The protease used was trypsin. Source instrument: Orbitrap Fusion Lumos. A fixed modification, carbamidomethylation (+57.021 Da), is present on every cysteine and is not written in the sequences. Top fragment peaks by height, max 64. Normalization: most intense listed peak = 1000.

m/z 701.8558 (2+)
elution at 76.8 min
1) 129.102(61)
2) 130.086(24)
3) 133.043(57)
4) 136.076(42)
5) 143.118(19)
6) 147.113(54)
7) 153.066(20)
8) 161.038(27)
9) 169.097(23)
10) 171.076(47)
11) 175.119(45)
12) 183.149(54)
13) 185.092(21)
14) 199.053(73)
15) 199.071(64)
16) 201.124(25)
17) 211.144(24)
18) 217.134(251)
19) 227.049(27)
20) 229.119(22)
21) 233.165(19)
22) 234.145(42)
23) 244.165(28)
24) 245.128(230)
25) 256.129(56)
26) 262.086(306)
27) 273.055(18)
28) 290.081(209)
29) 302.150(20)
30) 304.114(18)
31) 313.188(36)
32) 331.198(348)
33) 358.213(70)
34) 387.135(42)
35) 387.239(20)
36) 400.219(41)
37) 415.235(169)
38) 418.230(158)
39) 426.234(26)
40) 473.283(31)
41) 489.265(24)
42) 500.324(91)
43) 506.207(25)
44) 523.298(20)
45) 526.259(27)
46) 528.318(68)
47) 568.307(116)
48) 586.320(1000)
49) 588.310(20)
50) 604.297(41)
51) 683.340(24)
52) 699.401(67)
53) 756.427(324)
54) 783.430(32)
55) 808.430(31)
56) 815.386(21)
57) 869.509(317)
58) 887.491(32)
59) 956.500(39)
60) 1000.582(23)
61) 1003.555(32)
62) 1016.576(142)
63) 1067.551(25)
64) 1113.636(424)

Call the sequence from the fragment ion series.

The precursor's neutral mass is 1401.697 Da, given m/z 701.8558 and charge 2+.

y ions in order from the C-terminus, measured from water plus a proton (19.018):
y1 147.113: +128.095 = K
y2 234.145: +87.032 = S
y3 331.198: +97.053 = P
y4 418.230: +87.032 = S
y5 489.265: +71.035 = A
y6 586.320: +97.055 = P
y7 699.401: +113.081 = L/I
y8 756.427: +57.026 = G
y9 869.509: +113.082 = L/I
y10 1016.576: +147.067 = F
y11 1113.636: +97.060 = P
Difference between MH+ and the last y ion: 289.07 = a mass that would fit C(+57.02) + E

The b ions, taken from the N-terminus, build up from a proton (1.007):
b2 290.081: +289.074 = a mass that would fit C(+57.02) + E
b3 387.135: +97.054 = P

Together the steps give <289.074>PFLGLPASPSK, with each open stretch written as its mass. L = Leu or Ile.

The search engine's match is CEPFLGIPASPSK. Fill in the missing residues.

289.074 = C(+57.02)E (calculated 289.073)
Peptide mass: 1401.696 Da (calculated).

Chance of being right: 99%
Fragment matches: 147.113 y1, 234.145 y2, 331.198 y3, 418.230 y4, 489.265 y5, 586.320 y6, 699.401 y7, 756.427 y8, 869.509 y9, 1016.576 y10, 1113.636 y11, 290.081 b2, 387.135 b3, 129.102 y1-H2O, 130.086 y1-NH3, 313.188 y3-H2O, 400.219 y4-H2O, 568.307 y6-H2O, 133.043 a1, 262.086 a2, 169.097 internal-PA, 183.149 internal-IP-CO, 185.092 internal-SP, 211.144 internal-IP, 217.134 internal-PF-CO, 245.128 internal-PF, 256.129 internal-PAS, 358.213 internal-PFL, 415.235 internal-PFLG, 528.318 internal-PFLGI